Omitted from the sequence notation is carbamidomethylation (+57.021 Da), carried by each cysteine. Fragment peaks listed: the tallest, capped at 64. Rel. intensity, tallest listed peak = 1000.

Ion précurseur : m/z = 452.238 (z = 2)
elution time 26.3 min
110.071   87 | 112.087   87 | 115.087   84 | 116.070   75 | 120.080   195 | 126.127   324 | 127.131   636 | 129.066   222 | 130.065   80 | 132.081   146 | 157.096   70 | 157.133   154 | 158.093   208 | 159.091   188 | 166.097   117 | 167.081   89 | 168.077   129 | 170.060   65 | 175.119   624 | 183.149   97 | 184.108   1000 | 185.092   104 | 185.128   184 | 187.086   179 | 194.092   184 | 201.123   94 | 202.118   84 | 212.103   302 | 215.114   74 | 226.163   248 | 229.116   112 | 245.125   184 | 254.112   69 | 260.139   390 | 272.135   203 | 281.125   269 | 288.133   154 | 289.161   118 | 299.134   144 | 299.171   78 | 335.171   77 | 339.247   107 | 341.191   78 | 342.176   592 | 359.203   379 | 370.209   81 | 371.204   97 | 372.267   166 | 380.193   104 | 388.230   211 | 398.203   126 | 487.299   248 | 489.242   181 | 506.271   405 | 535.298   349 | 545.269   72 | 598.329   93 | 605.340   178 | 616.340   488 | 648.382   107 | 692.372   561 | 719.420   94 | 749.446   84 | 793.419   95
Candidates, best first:
1) TWEVVGGR [almost certain]
Modifications: none
Share of listed intensity explained: 25%
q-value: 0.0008
From protein: ABC-F family ATP-binding cassette domain-containing protein (KCV87_17345, A0AA45R771)
Position in protein: 193-200
Protein's organism: Actinosynnema pretiosum
Residues the ladder does not order: T1-W2
Assigned peaks: imm(R-17) at 112.087; y_1-17 at 158.093; imm(W) at 159.091; y_1 at 175.119; y_2-17 at 215.114; a_2 at 260.139; y_3-17 at 272.135; b_2 at 288.133; y_3 at 289.161; y_4-17 at 371.204; y_4 at 388.230; y_5 at 487.299; y_6-18 at 598.329; y_6 at 616.340

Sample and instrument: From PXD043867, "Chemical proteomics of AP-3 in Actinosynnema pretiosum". The sample was sourced from Actinosynnema pretiosum. The study asks which proteins of the ansamitocin P-3 (AP-3) producer Actinosynnema pretiosum bind its own product. Cell lysates were photo-crosslinked with an AP-3-derived diazirine-alkyne probe (QG-YNE) or a control probe lacking AP-3 (dead-YNE), enriched on streptavidin, and compared by TMT 2-plex in three assays with different UV exposure times. Experimental condition: strain: ATCC 31280; material: mycelium cell lysate; genotype: wild type; extract: photoaffinity probe pull-down, streptavidin enrichment; tmt mix: dead-YNE control probe (126) and QG-YNE AP-3 probe (127). For digestion, trypsin was used. Instrument and fragmentation method: Orbitrap Fusion Lumos, HCD.